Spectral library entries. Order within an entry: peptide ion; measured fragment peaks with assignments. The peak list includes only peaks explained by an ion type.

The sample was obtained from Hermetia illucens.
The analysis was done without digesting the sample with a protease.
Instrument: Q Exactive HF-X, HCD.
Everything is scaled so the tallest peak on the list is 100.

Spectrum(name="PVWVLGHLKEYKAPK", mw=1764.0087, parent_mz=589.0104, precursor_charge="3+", data=[
    (129.102, 25, "y1-H2O"),
    (136.076, 19, "Y immonium"),
    (147.113, 9, "y1"),
    (159.092, 15, "W immonium"),
    (169.098, 6, "int. AP"),
    (169.134, 100, "a2"),
    (171.113, 6, "int. LG"),
    (197.128, 35, "b2"),
    (226.154, 16, "y2-H2O"),
    (244.166, 54, "y2"),
    (258.160, 18, "int. VW-CO"),
    (286.155, 14, "int. VW"),
    (315.202, 19, "y3"),
    (383.208, 8, "b3"),
    (585.836, 8, "y10^2+"),
    (642.379, 17, "y11^2+"),
    (691.913, 12, "y12^2+"),
    (735.407, 9, "y6"),
    (784.952, 32, "y13^2+"),
    (834.486, 11, "y14^2+"),
    (863.493, 8, "y7"),
    (976.576, 5, "y8"),
    (1170.663, 6, "y10"),
    (1283.748, 6, "y11")
])
Assignment confidence: 0.99

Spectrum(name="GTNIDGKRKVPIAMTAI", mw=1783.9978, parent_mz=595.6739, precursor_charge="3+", data=[
    (131.082, 26, "a2"),
    (132.102, 100, "y1"),
    (159.077, 23, "b2"),
    (203.139, 46, "y2"),
    (255.109, 14, "b3-H2O"),
    (273.120, 29, "b3"),
    (282.182, 35, "int. PIA"),
    (675.896, 25, "b13^2+"),
    (686.342, 16, "b7"),
    (741.426, 14, "b14^2+"),
    (782.937, 17, "b15-H2O^2+"),
    (791.940, 24, "b15^2+"),
    (1069.614, 15, "b10")
])
Assignment confidence: 0.99